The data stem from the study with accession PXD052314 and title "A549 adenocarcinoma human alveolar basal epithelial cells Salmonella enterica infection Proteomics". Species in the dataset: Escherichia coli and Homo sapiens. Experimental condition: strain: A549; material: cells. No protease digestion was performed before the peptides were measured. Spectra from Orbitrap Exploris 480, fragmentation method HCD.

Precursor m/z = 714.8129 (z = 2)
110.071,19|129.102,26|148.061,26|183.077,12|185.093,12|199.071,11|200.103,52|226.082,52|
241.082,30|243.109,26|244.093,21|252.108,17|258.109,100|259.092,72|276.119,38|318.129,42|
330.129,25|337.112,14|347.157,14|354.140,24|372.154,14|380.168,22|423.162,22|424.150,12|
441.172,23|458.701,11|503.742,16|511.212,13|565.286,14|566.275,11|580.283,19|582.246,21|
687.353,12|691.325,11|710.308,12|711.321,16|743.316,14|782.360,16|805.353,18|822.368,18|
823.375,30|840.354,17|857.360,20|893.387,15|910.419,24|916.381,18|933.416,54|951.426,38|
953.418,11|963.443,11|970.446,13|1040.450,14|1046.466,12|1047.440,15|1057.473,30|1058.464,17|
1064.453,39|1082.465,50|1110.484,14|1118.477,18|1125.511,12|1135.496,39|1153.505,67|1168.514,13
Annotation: 110.071 imm. H; 148.061 y1; 200.103 internal AQ; 226.082 b2-H2O; 243.109 internal NQ; 244.093 b2; 252.108 internal NH; 258.109 y2-H2O; 259.092 y2-NH3; 276.119 y2; 330.129 y3-NH3; 347.157 y3; 354.140 b3-H2O; 372.154 b3; 380.168 internal NHQ; 441.172 b4-H2O; 511.212 internal NHQM; 743.316 y6; 805.353 b7-H2O; 823.375 b7; 857.360 y7; 933.416 b8-H2O; 951.426 b8; 953.418 y8-NH3; 970.446 y8; 1040.450 y9-NH3; 1057.473 y9; 1064.453 b9-H2O; 1082.465 b9; 1125.511 a10; 1135.496 b10-H2O; 1153.505 b10; 1168.514 y10-NH3
Suggested sequence: ENQSINHQMAQE [confident]
Mods: none; Molecular formula: C56H89N19O23S; Calculated mass: 1427.6099 Da; Mass error: +0.9 ppm; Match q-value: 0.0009; Protein match: Annexin A7 (ANXA7, P20073)